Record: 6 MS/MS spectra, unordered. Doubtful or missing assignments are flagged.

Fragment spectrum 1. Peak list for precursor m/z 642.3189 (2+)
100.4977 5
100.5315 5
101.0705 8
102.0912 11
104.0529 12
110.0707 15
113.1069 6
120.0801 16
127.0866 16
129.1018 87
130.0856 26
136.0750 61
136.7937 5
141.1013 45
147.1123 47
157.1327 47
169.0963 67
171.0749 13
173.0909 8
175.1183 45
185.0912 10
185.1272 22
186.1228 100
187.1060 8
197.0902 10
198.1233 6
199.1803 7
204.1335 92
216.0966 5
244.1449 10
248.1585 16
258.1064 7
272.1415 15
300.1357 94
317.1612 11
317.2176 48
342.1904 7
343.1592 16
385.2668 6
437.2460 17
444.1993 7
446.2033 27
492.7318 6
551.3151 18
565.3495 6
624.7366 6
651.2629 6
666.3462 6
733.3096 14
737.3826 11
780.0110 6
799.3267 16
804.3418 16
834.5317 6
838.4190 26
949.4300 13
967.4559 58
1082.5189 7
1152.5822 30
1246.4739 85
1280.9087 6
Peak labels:
  147.1123 y(1) +K
  204.1335 y(2) +G
  317.2176 y(3) +L
  551.3151 y(5) +AY
  666.3462 y(6) +D
  737.3826 y(7) +A
  838.4190 y(8) +T
  967.4559 y(9) +E
  1152.5822 y(10) +K[Carbamidomethyl]
  317.1612 b(2) +MK[Carbamidomethyl]
  446.2033 b(3) +E
  733.3096 b(6) +TAD
  804.3418 b(7) +A
  129.1018 y(1)-H2O
  130.0856 y(1)-NH3
  186.1228 y(2)-H2O
  187.1060 y(2)-NH3
  300.1357 b(2)-NH3
  173.0909 int(TA)
  258.1064 int(ADA)
  104.0529 M immonium
  136.0750 Y immonium
Likeliest peptide: MK[Carbamidomethyl]ETADAYLGK (0.75)

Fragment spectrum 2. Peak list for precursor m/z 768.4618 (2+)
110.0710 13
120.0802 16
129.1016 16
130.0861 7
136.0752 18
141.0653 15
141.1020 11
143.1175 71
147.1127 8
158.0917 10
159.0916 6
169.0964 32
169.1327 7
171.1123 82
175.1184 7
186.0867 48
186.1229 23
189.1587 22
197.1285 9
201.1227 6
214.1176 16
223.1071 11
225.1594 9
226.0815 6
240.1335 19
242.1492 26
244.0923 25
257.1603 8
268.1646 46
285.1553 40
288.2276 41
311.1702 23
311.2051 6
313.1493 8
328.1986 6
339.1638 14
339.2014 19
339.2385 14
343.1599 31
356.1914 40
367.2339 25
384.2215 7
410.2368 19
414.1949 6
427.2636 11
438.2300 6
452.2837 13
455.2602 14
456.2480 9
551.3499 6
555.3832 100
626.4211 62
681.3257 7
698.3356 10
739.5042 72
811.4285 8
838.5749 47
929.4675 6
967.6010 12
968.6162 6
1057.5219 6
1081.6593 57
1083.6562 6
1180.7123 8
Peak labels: no ion series assigned
Likeliest peptide: unassigned

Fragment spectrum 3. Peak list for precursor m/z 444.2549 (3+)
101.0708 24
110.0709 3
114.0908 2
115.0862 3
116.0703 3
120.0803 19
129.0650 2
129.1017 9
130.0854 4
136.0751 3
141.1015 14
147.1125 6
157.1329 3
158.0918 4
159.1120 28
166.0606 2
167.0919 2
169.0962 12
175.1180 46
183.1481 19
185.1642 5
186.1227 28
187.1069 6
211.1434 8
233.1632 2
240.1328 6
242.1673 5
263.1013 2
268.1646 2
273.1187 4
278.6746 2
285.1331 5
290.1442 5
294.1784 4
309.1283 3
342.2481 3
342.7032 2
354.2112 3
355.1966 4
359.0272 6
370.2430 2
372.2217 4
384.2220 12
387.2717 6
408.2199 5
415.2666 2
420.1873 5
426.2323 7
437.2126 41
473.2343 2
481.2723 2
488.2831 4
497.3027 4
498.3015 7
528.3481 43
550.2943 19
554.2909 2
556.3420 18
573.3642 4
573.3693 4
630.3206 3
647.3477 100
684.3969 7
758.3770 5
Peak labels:
  175.1180 y(1) +R
  290.1442 y(2) +D
  437.2126 y(3) +F
  550.2943 y(4) +L
  647.3477 y(5) +P
  187.1069 b(2) +SV
  372.2217 b(3) +K[Carbamidomethyl]
  556.3420 b(5) +AL
  278.6746 b(5)(2+)
  684.3969 b(6) +Q
  342.7032 b(6)(2+)
  158.0918 y(1)-NH3
  273.1187 y(2)-NH3
  420.1873 y(3)-NH3
  630.3206 y(5)-NH3
  758.3770 y(6)-NH3
  169.0962 b(2)-H2O
  354.2112 b(3)-H2O
  355.1966 b(3)-NH3
  426.2323 b(4)-NH3
  159.1120 a(2)
  528.3481 a(5)
  183.1481 int(PL-CO)
  211.1434 int(PL)
  263.1013 int(FD)
  370.2430 int(K[Carbamidomethyl]AL)
  473.2343 int(PLFD)
  498.3015 int(K[Carbamidomethyl]ALQ)
  101.0708 Q immonium
  120.0803 F immonium
Likeliest peptide: SVK[Carbamidomethyl]ALQPLFDR (0.90)
Calculated mass: 1329.7405 Da; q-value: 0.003

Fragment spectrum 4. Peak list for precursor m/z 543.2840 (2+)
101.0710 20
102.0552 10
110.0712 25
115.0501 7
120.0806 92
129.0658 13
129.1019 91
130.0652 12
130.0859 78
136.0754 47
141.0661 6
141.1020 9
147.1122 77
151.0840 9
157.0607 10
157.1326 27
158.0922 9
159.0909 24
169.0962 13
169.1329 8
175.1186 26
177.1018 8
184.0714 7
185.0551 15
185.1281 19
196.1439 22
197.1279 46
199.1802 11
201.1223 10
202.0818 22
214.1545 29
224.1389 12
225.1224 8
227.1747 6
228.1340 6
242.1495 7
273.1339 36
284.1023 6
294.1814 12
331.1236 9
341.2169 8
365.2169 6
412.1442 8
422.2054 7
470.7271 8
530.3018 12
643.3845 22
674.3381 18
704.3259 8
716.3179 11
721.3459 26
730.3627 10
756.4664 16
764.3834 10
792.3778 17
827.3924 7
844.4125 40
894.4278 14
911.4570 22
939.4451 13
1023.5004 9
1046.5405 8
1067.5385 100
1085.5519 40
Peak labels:
  147.1122 y(1) +K
  294.1814 y(2) +F
  365.2169 y(3) +A
  730.3627 y(6) +TIE[Cation:Na]
  844.4125 y(7) +N
  242.1495 b(2) +QL
  721.3459 b(6)
  792.3778 b(7) +A
  939.4451 b(8) +F
  129.1019 y(1)-H2O
  130.0859 y(1)-NH3
  827.3924 y(7)-NH3
  224.1389 b(2)-H2O
  225.1224 b(2)-NH3
  704.3259 b(6)-NH3
  101.0710 a(1)
  214.1545 a(2)
  764.3834 a(7)
  911.4570 a(8)
  1085.5519 parent
  120.0806 F immonium
Likeliest peptide: QLNTIEAFK + a sodium ion in place of a proton (+21.982 Da) (site open) (0.90)

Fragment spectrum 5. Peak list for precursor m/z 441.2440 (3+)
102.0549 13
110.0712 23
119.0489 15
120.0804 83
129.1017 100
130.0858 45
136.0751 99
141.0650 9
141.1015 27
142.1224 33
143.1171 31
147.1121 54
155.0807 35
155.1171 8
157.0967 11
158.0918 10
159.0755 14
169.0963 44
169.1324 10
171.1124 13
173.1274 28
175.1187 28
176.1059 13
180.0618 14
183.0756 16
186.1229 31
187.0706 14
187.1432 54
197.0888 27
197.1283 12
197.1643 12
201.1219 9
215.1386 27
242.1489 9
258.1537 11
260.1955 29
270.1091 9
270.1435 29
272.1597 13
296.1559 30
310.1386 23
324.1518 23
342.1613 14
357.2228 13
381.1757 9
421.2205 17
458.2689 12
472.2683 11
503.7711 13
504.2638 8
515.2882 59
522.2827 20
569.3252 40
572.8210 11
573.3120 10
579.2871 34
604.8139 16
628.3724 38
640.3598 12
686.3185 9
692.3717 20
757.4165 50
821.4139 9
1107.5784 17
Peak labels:
  175.1187 y(1) +R
  421.2205 y(3) +VM[Oxidation]
  579.2871 y(5) +GT
  692.3717 y(6) +L
  821.4139 y(7) +E
  503.7711 y(8)(2+) +K[Carbamidomethyl]
  1107.5784 y(9) +T
  604.8139 y(10)(2+) +T
  215.1386 b(2) +IT
  158.0918 y(1)-NH3
  258.1537 y(2)-CH4SO
  357.2228 y(3)-CH4SO
  458.2689 y(4)-CH4SO
  504.2638 y(4)-H2O
  515.2882 y(5)-CH4SO
  628.3724 y(6)-CH4SO
  757.4165 y(7)-CH4SO
  197.1283 b(2)-H2O
  242.1489 b(4)-H2O(2+)
  187.1432 a(2)
  102.0549 E immonium
Likeliest peptide: ITTK[Carbamidomethyl]ELGTVM[Oxidation]R (0.75)

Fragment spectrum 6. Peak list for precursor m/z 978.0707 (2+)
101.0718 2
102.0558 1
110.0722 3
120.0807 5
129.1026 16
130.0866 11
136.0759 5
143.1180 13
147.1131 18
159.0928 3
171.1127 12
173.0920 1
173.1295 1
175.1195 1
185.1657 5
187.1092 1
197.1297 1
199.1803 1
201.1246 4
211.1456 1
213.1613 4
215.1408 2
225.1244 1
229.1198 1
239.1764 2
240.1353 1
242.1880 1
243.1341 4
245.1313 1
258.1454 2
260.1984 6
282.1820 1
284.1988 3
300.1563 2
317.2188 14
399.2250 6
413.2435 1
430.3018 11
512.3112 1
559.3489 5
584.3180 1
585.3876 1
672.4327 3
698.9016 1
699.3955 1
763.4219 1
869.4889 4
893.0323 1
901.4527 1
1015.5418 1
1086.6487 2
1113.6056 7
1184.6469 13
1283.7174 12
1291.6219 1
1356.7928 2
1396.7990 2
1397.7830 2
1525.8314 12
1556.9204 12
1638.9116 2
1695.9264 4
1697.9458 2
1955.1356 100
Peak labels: no ion series assigned
Likeliest peptide: not identified

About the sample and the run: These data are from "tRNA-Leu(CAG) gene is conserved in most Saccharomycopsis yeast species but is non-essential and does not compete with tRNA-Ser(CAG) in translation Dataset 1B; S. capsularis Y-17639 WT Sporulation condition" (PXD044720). Source species: Saccharomycopsis capsularis. The study asks whether the conserved tRNA-Leu(CAG) gene in Saccharomycopsis yeasts contributes to translation of CUG codons as leucine, particularly in sporulation genes. This dataset holds proteomic peak lists from wild-type S. capsularis grown under sporulation conditions, used to detect the amino acid at CUG codon sites. The protein sample was treated with trypsin for digestion. Acquisition was done on Q Exactive. Note that fragments of known charge are reported as if singly charged.